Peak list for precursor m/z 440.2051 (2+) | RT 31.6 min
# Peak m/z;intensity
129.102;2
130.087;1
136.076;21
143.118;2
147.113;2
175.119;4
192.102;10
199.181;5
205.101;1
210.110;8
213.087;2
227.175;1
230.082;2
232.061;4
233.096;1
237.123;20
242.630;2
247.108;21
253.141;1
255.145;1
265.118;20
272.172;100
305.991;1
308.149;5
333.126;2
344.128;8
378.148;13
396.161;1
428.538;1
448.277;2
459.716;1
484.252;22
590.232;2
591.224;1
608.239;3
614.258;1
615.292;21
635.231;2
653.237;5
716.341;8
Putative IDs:
1) YTMPDPR [95%]
Intensity explained: 84%
Cleavages seen: 5 of 6
From protein: Aspartate--tRNA ligase, cytoplasmic (DARS1, P14868)
Protein positions: 402-408
Neutral mass: 878.396 Da
Order not shown by the fragments: P4-D5
Ion assignments:
imm(Y): 136.076
y1: 175.119
int. TM-CO: 205.101
int. PD: 213.087
int. TM: 233.096
a2: 237.123
y4(2+): 242.630
b2-H2O: 247.108
y2-NH3: 255.145
b2: 265.118
y2: 272.172
y5(2+): 308.149
int. MPD: 344.128
b3-H2O: 378.148
b3: 396.161
y4: 484.252
b5-H2O: 590.232
b5: 608.239
y5: 615.292
y6: 716.341

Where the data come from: Source species: Homo sapiens. The fragmentation method was HCD.